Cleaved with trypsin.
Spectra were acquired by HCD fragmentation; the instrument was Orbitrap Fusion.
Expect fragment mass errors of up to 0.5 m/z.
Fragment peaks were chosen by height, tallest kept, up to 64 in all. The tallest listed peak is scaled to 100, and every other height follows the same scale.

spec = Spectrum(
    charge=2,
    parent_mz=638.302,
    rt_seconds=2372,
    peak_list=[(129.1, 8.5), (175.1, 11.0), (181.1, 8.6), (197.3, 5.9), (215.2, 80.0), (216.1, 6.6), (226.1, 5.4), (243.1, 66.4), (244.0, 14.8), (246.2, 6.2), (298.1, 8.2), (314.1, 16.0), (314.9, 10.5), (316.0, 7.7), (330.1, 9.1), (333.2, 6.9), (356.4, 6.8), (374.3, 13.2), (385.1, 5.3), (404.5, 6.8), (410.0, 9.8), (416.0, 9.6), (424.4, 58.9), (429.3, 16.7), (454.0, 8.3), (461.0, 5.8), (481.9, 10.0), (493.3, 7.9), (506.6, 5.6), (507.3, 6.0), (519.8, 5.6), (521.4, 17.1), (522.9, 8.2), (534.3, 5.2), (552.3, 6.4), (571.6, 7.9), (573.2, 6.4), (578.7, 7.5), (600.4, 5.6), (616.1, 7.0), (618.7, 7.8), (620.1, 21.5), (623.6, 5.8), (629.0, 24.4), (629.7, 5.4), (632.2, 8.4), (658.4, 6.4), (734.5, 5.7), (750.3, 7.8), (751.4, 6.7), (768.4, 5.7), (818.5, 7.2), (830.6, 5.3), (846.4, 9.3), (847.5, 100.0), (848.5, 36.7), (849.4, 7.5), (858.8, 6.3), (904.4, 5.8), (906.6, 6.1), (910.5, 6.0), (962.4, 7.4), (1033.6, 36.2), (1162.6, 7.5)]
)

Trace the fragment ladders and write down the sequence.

Neutral precursor mass: 1274.589 Da, from m/z 638.302 at charge 2+.

y ladder (C-terminus first), start = water + proton (19.018):
y1 175.1: +156.1 = R
y2 246.2: +71.1 = A
y3 374.3: +128.1 = K/Q
y4 521.4: +147.1 = F
y6 750.3: +228.9 = possibly D + N, or K/Q + T (order not shown)
y7 847.5: +97.2 = P
y8 962.4: +114.9 = D
y9 1033.6: +71.2 = A
y10 1162.6: +129.0 = E
Mass difference, last y ion to MH+: 113.0 = L/I

The b series goes from the N-terminus, and its starting value is a proton (1.007):
b2 243.1: +242.1 = possibly E + L/I, or K/Q + N (order not shown)
b3 314.1: +71.0 = A
b4 429.3: +115.2 = D

That gives LEADP[228.9]F(K/Q)AR; these steps do not settle the rest. Leu and Ile weigh the same, so both are written L.

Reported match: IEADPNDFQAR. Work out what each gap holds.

ND weighs 229.070, for the gap of 228.9.
The peptide's calculated mass is 1274.589 Da.

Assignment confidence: 99%
Annotation: 175.1 y1, 215.2 a2, 243.1 b2, 246.2 y2, 314.1 b3, 356.4 y3-H2O, 374.3 y3, 424.4 y7²⁺, 429.3 b4, 481.9 y8²⁺, 521.4 y4, 750.3 y6, 847.5 y7, 848.5 y7 isotope, 962.4 y8, 1033.6 y9, 1162.6 y10